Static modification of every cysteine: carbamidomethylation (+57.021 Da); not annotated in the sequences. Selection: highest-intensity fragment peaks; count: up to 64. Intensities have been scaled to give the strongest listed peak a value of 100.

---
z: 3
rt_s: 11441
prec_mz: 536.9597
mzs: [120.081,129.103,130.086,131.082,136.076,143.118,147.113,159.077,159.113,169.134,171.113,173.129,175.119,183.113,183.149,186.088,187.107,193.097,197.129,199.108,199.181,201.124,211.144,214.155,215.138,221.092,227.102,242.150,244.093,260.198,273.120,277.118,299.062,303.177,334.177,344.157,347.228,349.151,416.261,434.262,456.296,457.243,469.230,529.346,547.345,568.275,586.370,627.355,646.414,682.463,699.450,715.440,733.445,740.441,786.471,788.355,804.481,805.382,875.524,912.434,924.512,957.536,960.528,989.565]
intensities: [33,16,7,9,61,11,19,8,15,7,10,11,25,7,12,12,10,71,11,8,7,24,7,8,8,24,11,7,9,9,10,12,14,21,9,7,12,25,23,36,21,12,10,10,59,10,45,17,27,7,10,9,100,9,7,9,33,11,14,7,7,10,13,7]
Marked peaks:
147.113 y1
260.198 y2
347.228 y3
434.262 y4
547.345 y5
646.414 y6
733.445 y7
804.481 y8
875.524 y9
989.565 y10
221.092 b2
349.151 b3
805.382 b8
129.103 y1-H2O
130.086 y1-NH3
715.440 y7-H2O
786.471 y8-H2O
788.355 b8-NH3
193.097 a2
131.082 internal SA-CO
159.077 internal SA
159.113 internal SV-CO
173.129 internal LS-CO
183.113 internal LS-H2O
186.088 internal AN
187.107 internal SV
201.124 internal LS
214.155 internal QL-CO
242.150 internal QL
273.120 internal SAN
344.157 internal SANA
136.076 Imm-Y
Proposed peptide: GYQLSANAASVLSSLK 99%
Modified residues: none
Matched intensity: 61%
Bonds covered: 12 of 15
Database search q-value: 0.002
Precursor neutral mass: 1607.857 Da
Residues whose order the peaks leave open: G1-Y2, L4-A6

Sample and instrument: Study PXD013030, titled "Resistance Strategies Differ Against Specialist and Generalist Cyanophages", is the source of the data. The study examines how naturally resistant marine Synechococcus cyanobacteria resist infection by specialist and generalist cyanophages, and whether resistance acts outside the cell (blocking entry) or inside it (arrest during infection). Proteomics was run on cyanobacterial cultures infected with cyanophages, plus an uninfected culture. The sample: organism: Synechococcus; treatment: cyanophage infection. The digesting enzyme was trypsin. Fragmentation was carried out by HCD, with Q Exactive as the instrument.